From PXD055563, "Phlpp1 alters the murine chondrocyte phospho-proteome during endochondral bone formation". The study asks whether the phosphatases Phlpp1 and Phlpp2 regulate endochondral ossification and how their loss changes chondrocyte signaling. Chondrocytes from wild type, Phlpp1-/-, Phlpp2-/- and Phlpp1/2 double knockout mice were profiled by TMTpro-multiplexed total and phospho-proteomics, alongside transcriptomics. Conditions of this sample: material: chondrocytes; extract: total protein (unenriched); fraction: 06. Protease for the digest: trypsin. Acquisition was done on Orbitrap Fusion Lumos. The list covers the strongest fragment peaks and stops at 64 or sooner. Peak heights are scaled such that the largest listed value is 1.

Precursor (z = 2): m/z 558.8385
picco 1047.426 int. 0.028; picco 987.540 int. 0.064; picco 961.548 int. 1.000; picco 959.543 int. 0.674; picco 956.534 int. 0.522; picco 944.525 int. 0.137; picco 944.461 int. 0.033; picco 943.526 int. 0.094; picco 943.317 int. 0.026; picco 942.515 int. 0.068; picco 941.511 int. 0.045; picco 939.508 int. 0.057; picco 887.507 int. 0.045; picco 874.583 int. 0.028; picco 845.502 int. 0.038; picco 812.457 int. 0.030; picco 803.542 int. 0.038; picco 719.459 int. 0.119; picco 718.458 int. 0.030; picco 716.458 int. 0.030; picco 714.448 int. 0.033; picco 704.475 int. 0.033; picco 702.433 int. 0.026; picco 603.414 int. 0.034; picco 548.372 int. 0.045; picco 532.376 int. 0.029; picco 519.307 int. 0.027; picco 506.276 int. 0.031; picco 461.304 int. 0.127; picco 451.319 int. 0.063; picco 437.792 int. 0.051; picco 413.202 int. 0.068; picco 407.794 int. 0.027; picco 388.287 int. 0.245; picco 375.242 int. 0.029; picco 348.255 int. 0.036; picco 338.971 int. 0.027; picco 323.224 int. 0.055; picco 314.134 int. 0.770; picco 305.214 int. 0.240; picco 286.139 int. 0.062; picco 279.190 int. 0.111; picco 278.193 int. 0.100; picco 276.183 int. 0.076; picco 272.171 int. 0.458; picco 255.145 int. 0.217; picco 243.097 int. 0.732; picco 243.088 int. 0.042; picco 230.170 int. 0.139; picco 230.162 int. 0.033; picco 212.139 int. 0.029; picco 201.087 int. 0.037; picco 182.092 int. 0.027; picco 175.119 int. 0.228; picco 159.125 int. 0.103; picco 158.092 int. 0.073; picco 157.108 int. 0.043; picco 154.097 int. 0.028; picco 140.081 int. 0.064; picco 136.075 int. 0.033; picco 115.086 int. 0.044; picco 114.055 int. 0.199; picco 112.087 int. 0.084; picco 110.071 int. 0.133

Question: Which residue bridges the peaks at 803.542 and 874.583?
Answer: Measured gap 71.041 versus residue mass 71.037: a match to alanine (A).

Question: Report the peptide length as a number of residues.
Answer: The peptide is 7 residues long.

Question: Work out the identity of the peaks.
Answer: b3 = 314.134 | b2 = 243.097 | y2 = 272.171 | tag ion = 305.214 | y1 = 175.119 | y2-NH3 = 255.145 | b1 = 114.055 | Imm-R-NH3 = 112.087 | y1-NH3 = 158.092 | b4 = 413.202 | a3 = 286.139 | y5++ = 437.792 | y1-H2O = 157.108 | y4 = 803.542 | b5 = 845.502 | internal AVK[TMTpro] = 603.414 | y3 = 704.475 | y5 = 874.583

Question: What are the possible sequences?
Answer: [Acetyl]-AEAVK[TMTpro]PR
Est. probability: 99%
Lower-ranked matches: nothing close

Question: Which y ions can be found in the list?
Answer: y1, y2, y3, y4 and y5.